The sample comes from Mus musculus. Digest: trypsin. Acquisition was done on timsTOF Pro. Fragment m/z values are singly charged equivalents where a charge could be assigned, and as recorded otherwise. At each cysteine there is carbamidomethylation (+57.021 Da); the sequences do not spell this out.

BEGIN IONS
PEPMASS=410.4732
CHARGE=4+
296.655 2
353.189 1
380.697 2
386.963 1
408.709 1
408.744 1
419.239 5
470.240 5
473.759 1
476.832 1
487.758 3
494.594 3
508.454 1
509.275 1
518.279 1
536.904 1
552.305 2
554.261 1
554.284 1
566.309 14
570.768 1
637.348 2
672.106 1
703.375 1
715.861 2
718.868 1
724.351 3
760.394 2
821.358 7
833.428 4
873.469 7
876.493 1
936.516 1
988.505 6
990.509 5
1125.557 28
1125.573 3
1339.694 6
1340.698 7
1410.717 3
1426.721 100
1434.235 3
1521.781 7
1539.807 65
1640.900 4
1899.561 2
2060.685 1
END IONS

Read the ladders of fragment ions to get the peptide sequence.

Neutral mass 1637.864 Da (precursor m/z 410.4732, 4+).

Stepping through the y ions from the C-terminus, beginning from water plus a proton (19.018):
y(n) 419.239: +400.221 = residues not identified by this step
y(n) 566.309: +147.070 = F
y(n) 703.375: +137.066 = H
y(n) 760.394: +57.019 = G
y(n) 873.469: +113.075 = L/I
y(n) 988.505: +115.036 = D
y(n) 1125.557: +137.052 = H
y(n) 1339.694: +214.137 = tentatively L/I + T, order unknown
y(n) 1426.721: +87.027 = S
y(n) 1539.807: +113.086 = L/I
Spacing between the final y ion and MH+: 99.06 = V

The steps fix VLS[214.137]HDLGHF[400.221], where a mass stands for residues that they leave open. Leu and Ile weigh the same, so both are written L.

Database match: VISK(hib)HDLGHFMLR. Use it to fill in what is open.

The gap of 214.137 is K(hib), calculated 214.132.
The gap of 400.221 is MLR, calculated 400.226.
Whole peptide: calculated 1637.871 Da, measured 1637.864.

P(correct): 0.90
Assignments: y11+ = 1426.721; y12+ = 1539.807; y9+ = 1125.557; y4+ = 566.309; y12-H2O+ = 1521.781; y10+ M+1 = 1340.698; y7+ = 873.469; y10+ = 1339.694; y8+ = 988.505; y3+ = 419.239; y6+ = 760.394; y6++ = 380.697; b8+ = 936.516; y5+ = 703.375; y9-H2O++ = 554.284